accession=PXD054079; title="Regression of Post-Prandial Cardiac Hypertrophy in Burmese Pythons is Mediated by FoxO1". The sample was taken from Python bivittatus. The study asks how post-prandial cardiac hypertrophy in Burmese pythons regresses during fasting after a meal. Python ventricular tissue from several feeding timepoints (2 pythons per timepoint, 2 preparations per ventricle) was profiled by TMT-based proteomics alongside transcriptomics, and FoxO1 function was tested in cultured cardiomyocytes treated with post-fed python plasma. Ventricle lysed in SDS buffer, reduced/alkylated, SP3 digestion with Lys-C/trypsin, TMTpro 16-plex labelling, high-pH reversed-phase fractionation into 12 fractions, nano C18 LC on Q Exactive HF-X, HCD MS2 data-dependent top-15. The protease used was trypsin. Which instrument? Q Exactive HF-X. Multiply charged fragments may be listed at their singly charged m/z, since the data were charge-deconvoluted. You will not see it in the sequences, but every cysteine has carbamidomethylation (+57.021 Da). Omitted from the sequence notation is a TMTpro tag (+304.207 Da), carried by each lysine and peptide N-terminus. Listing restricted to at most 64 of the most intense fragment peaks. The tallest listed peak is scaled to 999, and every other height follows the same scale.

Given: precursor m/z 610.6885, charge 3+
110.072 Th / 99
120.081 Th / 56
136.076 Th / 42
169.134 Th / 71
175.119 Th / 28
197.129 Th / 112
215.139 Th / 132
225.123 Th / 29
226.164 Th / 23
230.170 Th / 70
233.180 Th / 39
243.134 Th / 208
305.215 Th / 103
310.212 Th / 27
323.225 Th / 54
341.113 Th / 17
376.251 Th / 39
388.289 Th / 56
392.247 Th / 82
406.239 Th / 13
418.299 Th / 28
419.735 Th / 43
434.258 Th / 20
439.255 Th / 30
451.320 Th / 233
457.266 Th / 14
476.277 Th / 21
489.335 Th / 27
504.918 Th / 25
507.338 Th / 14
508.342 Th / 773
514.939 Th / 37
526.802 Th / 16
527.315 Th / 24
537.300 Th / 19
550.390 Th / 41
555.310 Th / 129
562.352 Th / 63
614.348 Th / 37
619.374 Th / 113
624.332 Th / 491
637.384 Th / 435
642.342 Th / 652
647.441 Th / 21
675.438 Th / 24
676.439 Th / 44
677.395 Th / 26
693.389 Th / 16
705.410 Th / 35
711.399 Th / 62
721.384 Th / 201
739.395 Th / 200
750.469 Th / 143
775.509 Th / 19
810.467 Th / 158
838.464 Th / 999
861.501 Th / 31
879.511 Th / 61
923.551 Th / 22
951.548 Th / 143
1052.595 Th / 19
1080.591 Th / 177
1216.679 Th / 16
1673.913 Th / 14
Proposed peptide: SYSPVLELEGK
Confidence in the match: almost certain
Precursor mass error: +0.3 ppm; Backbone bonds with an ion: 10 of 10; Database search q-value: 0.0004; Protein match: Adenylyl cyclase-associated protein (CAP2, A0A9F5MYB6); Precursor neutral mass: 1829.044 Da; Residues the ladder does not order: none
Fragment ions:
838.464: b5
508.342: y2
642.342: b3
624.332: b3-H2O
637.384: y3
451.320: y1
243.134: internal LE
721.384: b4-H2O
739.395: b4
1080.591: b7
810.467: a5
750.469: y4
951.548: b6
215.139: internal LE-CO
555.310: b2
619.374: y3-H2O
197.129: internal PV
305.215: whole tag
392.247: b1
169.134: internal PV-CO
711.399: y10-NH3(2+)
879.511: y5
136.076: imm. Y
614.348: a3
861.501: y5-H2O
439.255: internal PVLE
225.123: internal LE-H2O
310.212: internal PVL
527.315: a2
226.164: y1(2+)
923.551: a6
537.300: b2-H2O
1052.595: a7